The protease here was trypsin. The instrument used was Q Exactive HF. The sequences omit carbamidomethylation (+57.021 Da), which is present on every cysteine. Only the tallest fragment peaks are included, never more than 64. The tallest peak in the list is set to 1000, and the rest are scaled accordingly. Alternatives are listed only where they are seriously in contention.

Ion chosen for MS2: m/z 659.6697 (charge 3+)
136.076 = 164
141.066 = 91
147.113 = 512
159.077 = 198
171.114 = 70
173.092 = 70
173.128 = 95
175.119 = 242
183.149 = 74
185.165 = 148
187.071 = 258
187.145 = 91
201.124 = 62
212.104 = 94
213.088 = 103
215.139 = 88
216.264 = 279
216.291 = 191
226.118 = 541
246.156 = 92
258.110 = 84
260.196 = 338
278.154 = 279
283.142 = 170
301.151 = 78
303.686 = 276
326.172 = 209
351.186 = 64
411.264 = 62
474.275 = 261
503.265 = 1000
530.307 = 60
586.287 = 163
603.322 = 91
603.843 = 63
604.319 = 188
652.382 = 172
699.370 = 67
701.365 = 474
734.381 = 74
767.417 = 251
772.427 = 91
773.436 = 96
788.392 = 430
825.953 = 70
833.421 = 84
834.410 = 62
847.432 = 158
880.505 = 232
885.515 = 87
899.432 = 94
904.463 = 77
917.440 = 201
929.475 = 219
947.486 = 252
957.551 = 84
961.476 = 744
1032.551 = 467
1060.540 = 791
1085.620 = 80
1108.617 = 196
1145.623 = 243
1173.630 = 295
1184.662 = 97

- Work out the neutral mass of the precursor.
  1975.987 Da, i.e. (m/z − 1.00728) × 3.

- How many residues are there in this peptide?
  Its length is 18 residues.

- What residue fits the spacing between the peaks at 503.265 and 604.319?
  Taking the difference yields 101.054, in agreement with threonine (T), residue mass 101.048.

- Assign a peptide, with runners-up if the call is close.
  ADGN[Deamidated]KVIFTLESPTPQMK
Assignment confidence: probable

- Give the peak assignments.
  147.113	y1
159.077	a2
187.071	b2
278.154	y2
301.151	internal GN[Deamidated]K
351.186	y6 2+
503.265	y4
586.287	b6
604.319	y5
699.370	b7
701.365	y6
788.392	y7
899.432	y8-H2O
917.440	y8
929.475	b9-H2O
947.486	b9

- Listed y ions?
  y1, y2, y4, y5, y6, y7 and y8.

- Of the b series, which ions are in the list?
  b2, b6, b7 and b9.

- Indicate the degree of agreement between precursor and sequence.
  Calculated m/z 659.6714 implies an error of -2.6 ppm.